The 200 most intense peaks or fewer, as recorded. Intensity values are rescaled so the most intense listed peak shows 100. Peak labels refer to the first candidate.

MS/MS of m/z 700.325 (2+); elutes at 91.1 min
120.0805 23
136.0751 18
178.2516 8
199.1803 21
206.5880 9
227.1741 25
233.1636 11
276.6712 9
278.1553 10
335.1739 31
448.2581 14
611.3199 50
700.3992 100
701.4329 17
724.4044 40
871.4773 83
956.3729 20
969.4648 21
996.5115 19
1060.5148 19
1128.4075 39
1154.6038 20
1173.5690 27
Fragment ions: y2 +MK = 278.1553 | y3 +G = 335.1739 | y4 +L = 448.2581 | immonium Y = 136.0751
Peptide matches:
  DSLNTEYELGMK (moderate, 80%)

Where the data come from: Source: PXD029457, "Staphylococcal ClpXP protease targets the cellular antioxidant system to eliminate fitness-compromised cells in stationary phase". Taxonomy: Staphylococcus aureus. The enzyme used for digestion was trypsin. The measurements were made on Orbitrap Fusion Lumos.